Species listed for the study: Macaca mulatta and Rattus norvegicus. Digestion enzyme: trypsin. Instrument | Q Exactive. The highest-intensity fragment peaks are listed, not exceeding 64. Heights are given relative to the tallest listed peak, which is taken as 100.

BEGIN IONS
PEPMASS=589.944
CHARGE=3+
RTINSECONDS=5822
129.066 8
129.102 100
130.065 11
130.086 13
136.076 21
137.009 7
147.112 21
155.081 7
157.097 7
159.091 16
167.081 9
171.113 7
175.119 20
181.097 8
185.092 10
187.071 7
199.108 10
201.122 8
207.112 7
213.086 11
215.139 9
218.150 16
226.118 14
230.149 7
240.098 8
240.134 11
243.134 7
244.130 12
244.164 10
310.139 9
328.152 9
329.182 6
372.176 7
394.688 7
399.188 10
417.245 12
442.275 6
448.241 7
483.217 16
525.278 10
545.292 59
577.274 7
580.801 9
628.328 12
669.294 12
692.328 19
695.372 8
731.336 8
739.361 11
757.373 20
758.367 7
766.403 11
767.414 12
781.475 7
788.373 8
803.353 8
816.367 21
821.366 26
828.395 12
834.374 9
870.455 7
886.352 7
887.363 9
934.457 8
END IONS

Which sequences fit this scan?
1. EQKDWFIEM[+15.9949]PTEAK (prob. 90%)

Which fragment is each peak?
129.102,y1-H2O
130.086,y1-NH3
147.112,y1
159.091,immonium W
185.092,b3-NH3++
201.122,y2-NH3
218.150,y2
240.098,b2-H2O
310.139,internal-PTE-H2O
328.152,internal-PTE
329.182,y3-H2O
399.188,internal-PTEA
448.241,y4
483.217,b4-H2O
545.292,y5
577.274,internal-KDWF
628.328,y6-CH4SO
669.294,b5-H2O
692.328,y6
757.373,y7-CH4SO
803.353,y7-H2O
816.367,b6-H2O
821.366,y7
834.374,b6
870.455,y8-CH4SO
934.457,y8

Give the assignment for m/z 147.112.
The identity of the m/z 147.112 peak is y1: the last residue (K), charge 1+.